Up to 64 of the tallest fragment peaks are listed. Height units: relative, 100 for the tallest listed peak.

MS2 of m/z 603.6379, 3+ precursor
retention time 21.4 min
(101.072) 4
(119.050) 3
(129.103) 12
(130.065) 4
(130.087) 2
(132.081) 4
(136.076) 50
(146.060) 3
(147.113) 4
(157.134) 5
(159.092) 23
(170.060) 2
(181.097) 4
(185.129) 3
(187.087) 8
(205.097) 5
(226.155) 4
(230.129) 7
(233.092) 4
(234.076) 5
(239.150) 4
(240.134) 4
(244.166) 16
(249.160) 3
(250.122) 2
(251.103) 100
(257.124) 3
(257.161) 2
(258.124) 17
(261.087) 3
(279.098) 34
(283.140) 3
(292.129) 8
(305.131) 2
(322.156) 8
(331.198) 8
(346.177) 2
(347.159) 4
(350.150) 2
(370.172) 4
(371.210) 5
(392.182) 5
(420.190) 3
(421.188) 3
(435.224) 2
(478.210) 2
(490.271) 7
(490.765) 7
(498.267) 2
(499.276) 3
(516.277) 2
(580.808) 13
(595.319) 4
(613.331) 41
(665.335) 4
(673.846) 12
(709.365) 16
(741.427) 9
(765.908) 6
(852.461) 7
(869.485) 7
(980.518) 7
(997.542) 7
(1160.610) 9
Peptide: N(+0.98)YLAWYQQKPGQSPK
Match probability: 98%
Theoretical neutral mass: 1807.8893 Da
Share of listed intensity explained: 88%
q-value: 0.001
Peak labels: 101.07 [imm Q] | 129.10 [y1-H2O+] | 130.09 [y1-NH3+] | 136.08 [imm Y] | 147.11 [y1+] | 157.13 [int(LA-CO)] | 159.09 [imm W] | 185.13 [int(LA)] | 226.16 [y2-H2O+] | 230.13 [y4++] | 244.17 [y2+] | 251.10 [a2+] | 257.12 [int(QQ)] | 257.16 [int(QK)] | 258.12 [int(AW)] | 261.09 [b2-H2O+] | 279.10 [b2+] | 283.14 [int(PGQ)] | 292.13 [int(YQ)] | 322.16 [int(WY-CO)] | 331.20 [y3+] | 350.15 [int(WY)] | 370.17 [int(PGQS)] | 371.21 [int(LAW)] | 392.18 [b3+] | 420.19 [int(YQQ)] | 421.19 [int(AWY)] | 478.21 [int(WYQ)] | 490.27 [y9-H2O++] | 490.77 [y9-NH3++] | 498.27 [y5-H2O+] | 499.28 [y9++] | 516.28 [y5+] | 580.81 [y10++] | 595.32 [y6-H2O+] | 613.33 [y6+] | 665.34 [y11-NH3++] | 673.85 [y11++] | 709.37 [y12++] | 741.43 [y7+] | 765.91 [y13++] | 852.46 [y8-NH3+] | 869.49 [y8+] | 980.52 [y9-NH3+] | 997.54 [y9+] | 1160.61 [y10+]

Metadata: enzyme=trypsin. MS instrument: Q Exactive HF | fragmentation: HCD.